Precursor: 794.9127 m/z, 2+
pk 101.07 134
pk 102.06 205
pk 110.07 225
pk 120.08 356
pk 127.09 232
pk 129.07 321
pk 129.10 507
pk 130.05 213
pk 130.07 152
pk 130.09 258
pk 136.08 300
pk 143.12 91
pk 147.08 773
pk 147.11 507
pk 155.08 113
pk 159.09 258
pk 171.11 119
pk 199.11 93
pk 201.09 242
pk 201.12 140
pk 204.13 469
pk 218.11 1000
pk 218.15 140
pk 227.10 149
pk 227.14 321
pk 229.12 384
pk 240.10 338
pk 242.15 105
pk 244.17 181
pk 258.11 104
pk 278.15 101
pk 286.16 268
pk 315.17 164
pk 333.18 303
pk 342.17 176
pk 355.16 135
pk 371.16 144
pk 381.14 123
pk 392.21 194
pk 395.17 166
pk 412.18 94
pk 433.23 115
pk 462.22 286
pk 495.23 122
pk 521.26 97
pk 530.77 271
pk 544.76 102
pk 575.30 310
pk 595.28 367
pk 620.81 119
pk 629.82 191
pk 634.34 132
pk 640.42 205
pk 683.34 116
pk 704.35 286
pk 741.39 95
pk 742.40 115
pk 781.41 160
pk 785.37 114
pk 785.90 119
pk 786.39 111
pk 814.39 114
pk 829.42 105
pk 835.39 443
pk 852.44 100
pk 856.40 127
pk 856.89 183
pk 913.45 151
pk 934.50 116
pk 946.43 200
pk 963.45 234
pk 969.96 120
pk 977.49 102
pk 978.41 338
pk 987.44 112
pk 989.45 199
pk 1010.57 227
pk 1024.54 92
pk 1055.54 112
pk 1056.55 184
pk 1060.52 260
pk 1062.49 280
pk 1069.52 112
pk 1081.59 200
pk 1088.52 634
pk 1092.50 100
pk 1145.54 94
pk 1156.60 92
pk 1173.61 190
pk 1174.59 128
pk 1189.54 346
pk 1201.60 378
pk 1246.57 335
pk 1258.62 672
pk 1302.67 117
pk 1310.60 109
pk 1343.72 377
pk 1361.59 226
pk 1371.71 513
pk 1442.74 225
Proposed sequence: TGN[Deamidated]AGSRLACGVIGIAQ
Confidence: 85%
Next best: anything else (15%)
Mass error: +4.4 ppm; Share of listed intensity explained: 30%; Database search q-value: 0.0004; Protein match: Superoxide dismutase [Cu-Zn] (Sod1, P08228); Location: 138-154; Organism: Mus musculus
Fragment assignments:
101.07	imm(Q)
129.07	y1-H2O
130.05	y1-NH3
147.08	y1
201.09	y2-NH3
218.11	y2
242.15	int(GIA)
495.23	b11++
544.76	b12++
620.81	b14-H2O++
629.82	b14++
785.90	precursor-H2O++
829.42	b9
989.45	b11
1060.52	a12
1088.52	b12
1173.61	a13
1201.60	b13
1258.62	b14
1371.71	b15
1442.74	b16

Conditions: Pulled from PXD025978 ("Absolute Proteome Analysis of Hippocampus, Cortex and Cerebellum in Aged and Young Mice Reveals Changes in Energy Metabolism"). Biological source: Mus musculus. Digestion protease: trypsin. MS instrument: Q Exactive HF | fragmentation: HCD.